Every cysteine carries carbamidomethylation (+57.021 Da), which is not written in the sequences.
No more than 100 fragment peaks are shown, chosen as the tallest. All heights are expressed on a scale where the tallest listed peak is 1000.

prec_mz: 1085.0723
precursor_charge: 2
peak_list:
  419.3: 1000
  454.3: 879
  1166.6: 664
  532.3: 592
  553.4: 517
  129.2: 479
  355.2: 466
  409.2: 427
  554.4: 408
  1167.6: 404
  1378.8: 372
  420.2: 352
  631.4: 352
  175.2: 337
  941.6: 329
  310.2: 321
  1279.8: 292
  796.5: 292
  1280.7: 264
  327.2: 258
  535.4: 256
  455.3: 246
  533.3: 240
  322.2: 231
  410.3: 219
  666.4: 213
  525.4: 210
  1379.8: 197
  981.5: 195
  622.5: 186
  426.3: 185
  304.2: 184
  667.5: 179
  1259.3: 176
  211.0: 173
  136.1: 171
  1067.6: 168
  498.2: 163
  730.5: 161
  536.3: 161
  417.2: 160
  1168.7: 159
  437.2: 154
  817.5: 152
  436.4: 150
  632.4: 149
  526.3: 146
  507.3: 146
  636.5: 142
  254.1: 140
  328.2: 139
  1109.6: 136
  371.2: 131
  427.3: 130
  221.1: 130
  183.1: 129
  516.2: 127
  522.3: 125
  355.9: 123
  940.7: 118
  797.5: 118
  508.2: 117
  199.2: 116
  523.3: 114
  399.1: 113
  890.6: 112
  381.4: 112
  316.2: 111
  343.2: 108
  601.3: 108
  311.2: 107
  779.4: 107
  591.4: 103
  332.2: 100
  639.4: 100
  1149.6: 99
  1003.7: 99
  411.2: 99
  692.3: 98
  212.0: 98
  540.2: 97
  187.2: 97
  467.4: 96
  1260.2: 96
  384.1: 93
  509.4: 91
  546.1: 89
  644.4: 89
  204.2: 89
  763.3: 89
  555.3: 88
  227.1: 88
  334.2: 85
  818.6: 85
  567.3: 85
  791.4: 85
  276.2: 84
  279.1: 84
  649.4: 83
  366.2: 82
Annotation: 175.2 y1 | 437.2 y3 | 536.3 y4 | 796.5 y6 | 981.5 y8 | 1109.6 y9 | 1166.6 y10 | 1279.8 y11 | 1378.8 y12 | 276.2 b2 | 591.4 b5 | 692.3 b6 | 791.4 b7 | 890.6 b8 | 419.3 y3-H2O | 1149.6 y10-NH3 | 316.2 b3-NH3 | 136.1 imm(Y) | 420.2 y3-H2O isotope | 797.5 y6 isotope | 1167.6 y10 isotope | 1280.7 y11 isotope | 1379.8 y12 isotope
ID: FKGEETVVIGQGKPYVFDR
Match probability: 0.99
Modifications: none | Monoisotopic mass: 2168.1266 Da | Share of listed intensity explained: 30% | Bond coverage: 12 of 18 | Residues whose order the peaks leave open: F1-K2, G3-E5, G12-K13, P14-Y15, F17-D18

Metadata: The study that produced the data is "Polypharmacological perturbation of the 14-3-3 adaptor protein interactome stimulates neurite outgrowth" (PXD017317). Species sampled: Rattus norvegicus. Conditions of this sample: material: cortical neuron lysate; time: 7 days in vitro; extract: GST-14-3-3 epsilon pull-down. Protease: trypsin. Measured on Orbitrap Fusion. MS2 resolution: low (0.5 m/z tolerance).